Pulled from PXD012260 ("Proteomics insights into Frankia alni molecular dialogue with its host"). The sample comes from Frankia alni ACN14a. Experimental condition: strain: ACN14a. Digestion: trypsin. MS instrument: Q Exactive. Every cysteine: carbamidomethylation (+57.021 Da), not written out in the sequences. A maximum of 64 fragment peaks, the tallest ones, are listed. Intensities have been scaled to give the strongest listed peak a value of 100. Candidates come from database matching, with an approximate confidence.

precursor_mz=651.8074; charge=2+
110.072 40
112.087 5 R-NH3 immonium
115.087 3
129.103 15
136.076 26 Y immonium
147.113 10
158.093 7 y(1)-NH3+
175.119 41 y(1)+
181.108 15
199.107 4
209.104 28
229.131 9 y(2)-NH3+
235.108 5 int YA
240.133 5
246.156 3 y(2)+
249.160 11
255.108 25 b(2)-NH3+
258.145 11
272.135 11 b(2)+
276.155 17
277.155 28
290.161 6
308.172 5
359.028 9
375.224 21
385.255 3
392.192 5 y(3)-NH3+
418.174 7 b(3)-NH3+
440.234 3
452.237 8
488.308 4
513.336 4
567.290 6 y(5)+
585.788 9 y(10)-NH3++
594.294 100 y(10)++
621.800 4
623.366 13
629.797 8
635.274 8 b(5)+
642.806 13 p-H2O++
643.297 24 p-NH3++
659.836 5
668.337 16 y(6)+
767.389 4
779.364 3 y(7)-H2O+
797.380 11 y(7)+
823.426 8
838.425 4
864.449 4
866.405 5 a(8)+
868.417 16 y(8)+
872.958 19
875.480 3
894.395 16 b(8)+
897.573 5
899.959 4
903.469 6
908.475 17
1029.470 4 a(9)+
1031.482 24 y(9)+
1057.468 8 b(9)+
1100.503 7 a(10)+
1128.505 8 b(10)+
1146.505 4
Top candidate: DRYAETSAYAR
Certainty: confident
Molecular formula: C55H83N17O20 | Calculated mass: 1301.6000 Da | Precursor mass error: +0.2 ppm | Matched intensity: 54% | Bond coverage: 9 of 10 | Precursor neutral mass: 1301.600 Da | Residues whose order the peaks leave open: S7-A8